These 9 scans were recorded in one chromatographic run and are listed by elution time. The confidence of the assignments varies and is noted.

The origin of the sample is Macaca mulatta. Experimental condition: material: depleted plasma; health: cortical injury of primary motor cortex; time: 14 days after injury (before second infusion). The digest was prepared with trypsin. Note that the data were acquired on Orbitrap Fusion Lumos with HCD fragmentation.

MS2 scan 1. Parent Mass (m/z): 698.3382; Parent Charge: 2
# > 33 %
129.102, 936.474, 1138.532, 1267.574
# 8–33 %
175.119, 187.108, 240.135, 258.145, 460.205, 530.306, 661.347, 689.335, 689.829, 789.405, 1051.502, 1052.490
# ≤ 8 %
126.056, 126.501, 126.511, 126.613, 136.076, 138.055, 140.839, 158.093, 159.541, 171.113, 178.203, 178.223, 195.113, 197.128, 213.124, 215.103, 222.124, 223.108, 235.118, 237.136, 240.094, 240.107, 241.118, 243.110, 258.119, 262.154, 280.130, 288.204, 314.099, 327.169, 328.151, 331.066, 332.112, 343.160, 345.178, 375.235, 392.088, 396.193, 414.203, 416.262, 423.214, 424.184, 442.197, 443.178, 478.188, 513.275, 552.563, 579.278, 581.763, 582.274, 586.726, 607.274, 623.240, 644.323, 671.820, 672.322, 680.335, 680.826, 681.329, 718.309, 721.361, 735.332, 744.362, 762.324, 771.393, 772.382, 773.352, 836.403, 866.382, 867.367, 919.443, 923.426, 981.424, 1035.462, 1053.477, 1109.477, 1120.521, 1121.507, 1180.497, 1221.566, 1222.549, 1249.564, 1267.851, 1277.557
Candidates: no reliable match

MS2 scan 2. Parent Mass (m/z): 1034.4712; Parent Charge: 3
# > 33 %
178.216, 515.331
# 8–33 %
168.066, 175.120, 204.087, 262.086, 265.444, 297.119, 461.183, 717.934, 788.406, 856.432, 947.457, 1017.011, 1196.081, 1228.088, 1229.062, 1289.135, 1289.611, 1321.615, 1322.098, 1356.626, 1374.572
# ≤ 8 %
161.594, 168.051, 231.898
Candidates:
1. TC[Carbamidomethyl]QAWSSM[Oxidation]TPHSHSRTPENYPN[Deamidated]GGLIR (0.90)
Elemental formula: C130H197N41O44S2
Fragment matches: y1 at 175.120, b2 at 262.086, b4 at 461.183, y5 at 515.331, y15++ at 856.432, y18++ at 1017.011, y22-CH4SO++ at 1196.081, y22++ at 1228.088, y24++ at 1356.626

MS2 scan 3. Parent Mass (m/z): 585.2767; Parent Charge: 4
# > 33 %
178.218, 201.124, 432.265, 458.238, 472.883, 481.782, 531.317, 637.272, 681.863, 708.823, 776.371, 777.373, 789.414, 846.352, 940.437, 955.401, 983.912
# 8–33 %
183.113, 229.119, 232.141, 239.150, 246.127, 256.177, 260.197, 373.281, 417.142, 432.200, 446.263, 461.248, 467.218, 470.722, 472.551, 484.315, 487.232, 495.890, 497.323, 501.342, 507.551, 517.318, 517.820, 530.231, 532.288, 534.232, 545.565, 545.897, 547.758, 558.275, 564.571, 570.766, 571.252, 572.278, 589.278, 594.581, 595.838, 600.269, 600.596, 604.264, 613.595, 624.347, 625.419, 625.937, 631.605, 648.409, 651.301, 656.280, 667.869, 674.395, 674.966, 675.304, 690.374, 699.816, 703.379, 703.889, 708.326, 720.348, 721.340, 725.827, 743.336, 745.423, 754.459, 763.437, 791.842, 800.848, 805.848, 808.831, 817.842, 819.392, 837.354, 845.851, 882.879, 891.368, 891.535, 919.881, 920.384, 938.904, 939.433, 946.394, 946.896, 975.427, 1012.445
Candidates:
1. VRQLKEHAVEGDC[Carbamidomethyl]DFQLLK + an iron(III) ion in place of three protons (+52.911 Da) (site open) (0.90)
Fragment matches: b2-NH3 at 239.150, b2 at 256.177, y2 at 260.197, y3 at 373.281, b7++ at 446.263, b12+++ at 472.551, b8++ at 481.782, y4-NH3 at 484.315, b4 at 497.323, y4 at 501.342, b9++ at 531.317, b10++ at 595.838, b11++ at 624.347, b5 at 625.419, y5 at 648.409, b12++ at 708.326, y6-H2O at 745.423, b6 at 754.459, y6 at 763.437, b14++ at 845.851

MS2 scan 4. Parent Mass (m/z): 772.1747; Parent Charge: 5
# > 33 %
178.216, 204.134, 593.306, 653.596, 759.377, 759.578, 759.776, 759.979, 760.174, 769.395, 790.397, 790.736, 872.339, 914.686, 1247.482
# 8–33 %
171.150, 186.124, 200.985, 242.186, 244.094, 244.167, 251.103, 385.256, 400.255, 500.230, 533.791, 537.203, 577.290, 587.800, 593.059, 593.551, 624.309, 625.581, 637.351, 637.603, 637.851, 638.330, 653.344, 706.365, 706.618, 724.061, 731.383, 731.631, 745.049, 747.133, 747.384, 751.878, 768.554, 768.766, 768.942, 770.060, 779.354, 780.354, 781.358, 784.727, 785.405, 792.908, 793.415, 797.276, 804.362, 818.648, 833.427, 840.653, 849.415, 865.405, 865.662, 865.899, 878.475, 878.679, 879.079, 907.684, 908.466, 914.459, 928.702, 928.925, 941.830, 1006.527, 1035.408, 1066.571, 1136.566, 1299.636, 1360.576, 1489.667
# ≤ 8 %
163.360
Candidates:
1. C[Pyro-carbamidomethyl]SLRPC[Carbamidomethyl]DYPDIKHGGLYYESM[Oxidation]RRPYFPVPVGK (0.30)
Fragment matches: y2-H2O at 186.124, y2 at 204.134, y4 at 400.255, b4 at 500.230, p-CH4SO^5 at 759.377, p-CH4SO^5 iso1 at 759.578, p-CH4SO^5 iso2 at 759.776, p-CH4SO^5 iso3 at 759.979, p-NH3^5 at 768.766, y20+++ at 790.397, y20+++ iso1 at 790.736, b13-H2O++ at 804.362, b7 at 872.339, b8 at 1035.408, b10 at 1247.482, b11 at 1360.576

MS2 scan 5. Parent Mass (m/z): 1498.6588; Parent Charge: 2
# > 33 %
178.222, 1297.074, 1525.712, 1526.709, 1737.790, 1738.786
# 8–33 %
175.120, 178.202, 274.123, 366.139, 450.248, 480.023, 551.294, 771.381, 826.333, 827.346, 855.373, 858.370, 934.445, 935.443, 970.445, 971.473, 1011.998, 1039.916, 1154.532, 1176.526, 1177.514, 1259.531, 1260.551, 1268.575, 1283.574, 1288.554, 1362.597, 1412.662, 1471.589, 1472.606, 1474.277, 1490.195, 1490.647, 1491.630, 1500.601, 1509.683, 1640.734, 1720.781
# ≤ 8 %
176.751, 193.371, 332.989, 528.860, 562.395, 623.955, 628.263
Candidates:
1. LC[Carbamidomethyl]MGPSPNLC[Carbamidomethyl]EPN[Deamidated]NKEGYYGYTGAFR (0.80)
Fragment matches: y1 at 175.120, b2 at 274.123, y4 at 450.248, y5 at 551.294, b6-H2O at 628.263, y7 at 771.381, y8 at 934.445, y8 iso1 at 935.443, b9 at 970.445, y10 at 1154.532, b11 at 1259.531, y11 at 1283.574, y13 at 1525.712, y13 iso1 at 1526.709, y14 at 1640.734, y15-NH3 at 1720.781, y15 at 1737.790, y15 iso1 at 1738.786

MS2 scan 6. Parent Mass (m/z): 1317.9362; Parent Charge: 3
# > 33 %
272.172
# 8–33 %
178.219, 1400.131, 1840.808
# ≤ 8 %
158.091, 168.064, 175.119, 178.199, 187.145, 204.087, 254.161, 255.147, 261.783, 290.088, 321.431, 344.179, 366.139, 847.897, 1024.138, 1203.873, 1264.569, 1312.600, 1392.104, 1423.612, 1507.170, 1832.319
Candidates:
1. TIEYYPN[Deamidated]GGLTKNYC[Carbamidomethyl]RNPDAEIRPWC[Carbamidomethyl]YTMDPR (0.50)
2. TIEYYPNGGLTKN[Deamidated]YC[Carbamidomethyl]RNPDAEIRPWC[Carbamidomethyl]YTMDPR (0.05)
Fragment matches (top candidate): y1-NH3 at 158.091, y1 at 175.119, a2 at 187.145, y2-H2O at 254.161, y2-NH3 at 255.147, y2 at 272.172, b3 at 344.179, y13++ at 847.897, y24++ at 1507.170, b30-NH3++ at 1832.319, b30++ at 1840.808

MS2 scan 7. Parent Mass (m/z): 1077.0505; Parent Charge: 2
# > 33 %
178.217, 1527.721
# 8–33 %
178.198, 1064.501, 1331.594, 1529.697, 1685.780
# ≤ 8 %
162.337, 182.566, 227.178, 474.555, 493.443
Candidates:
1. ILLQGTPVAQMT[Dehydrated]EDAIDAER (0.10)
2. ILLQGTPVAQMTED[Dehydrated]AIDAER (0.10)
3. ILLQGTPVAQMTEDAID[Dehydrated]AER (0.10)
Fragment matches (top candidate): b2 at 227.178, y12 at 1331.594, y14 at 1527.721, y16 at 1685.780

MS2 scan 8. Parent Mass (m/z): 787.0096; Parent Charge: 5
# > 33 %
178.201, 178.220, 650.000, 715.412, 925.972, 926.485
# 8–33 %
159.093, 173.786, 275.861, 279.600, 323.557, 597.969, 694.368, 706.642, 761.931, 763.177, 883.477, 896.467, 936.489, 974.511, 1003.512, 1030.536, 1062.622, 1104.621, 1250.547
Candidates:
1. QAGAAGSLLNFGPGVLSSGQLGPPGPPN[Deamidated]APDHAALHPFRR picked at isotope +1 (0.60)
Fragment matches: y18+++ at 650.000, y12++ at 694.368, b10 at 883.477, y17++ at 925.972, y18++ at 974.511, b11 at 1030.536, y9 at 1104.621

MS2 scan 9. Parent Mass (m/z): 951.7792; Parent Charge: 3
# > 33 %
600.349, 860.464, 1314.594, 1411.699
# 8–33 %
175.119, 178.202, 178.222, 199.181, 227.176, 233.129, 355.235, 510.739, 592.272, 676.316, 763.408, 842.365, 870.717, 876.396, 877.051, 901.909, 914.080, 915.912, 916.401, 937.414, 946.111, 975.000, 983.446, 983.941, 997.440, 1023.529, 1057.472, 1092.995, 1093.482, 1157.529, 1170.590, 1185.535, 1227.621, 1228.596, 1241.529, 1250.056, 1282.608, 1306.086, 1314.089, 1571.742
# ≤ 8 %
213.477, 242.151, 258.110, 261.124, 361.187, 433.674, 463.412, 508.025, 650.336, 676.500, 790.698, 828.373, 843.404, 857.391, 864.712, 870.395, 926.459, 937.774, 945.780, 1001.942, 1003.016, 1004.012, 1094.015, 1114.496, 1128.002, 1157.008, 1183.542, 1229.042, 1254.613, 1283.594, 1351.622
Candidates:
1. LLQEGQALEYVC[Carbamidomethyl]PSGFYPYPVQTR, carrying a calcium ion in place of two protons (+37.947 Da) at an undetermined site (0.90)
Fragment matches: y1 at 175.119, a2 at 199.181, b2 at 227.176, int. YP-CO at 233.129, int. LQ at 242.151, int. QE at 258.110, int. YP at 261.124, b3 at 355.235, y5 at 600.349, y6 at 763.408, y7 at 860.464, y22+++ at 876.396, p-H2O+++ at 945.780, p-NH3+++ at 946.111, y8 at 1023.529, y17++ at 1057.472, y18++ at 1092.995, y19++ at 1157.008, y9 at 1170.590, b10 at 1183.542, y20++ at 1185.535, y10 at 1227.621, y21-NH3++ at 1241.529, y21++ at 1250.056, a11 at 1254.613, b11 at 1282.608, y22++ at 1314.089, y22++ iso1 at 1314.594, y12 at 1411.699, y13 at 1571.742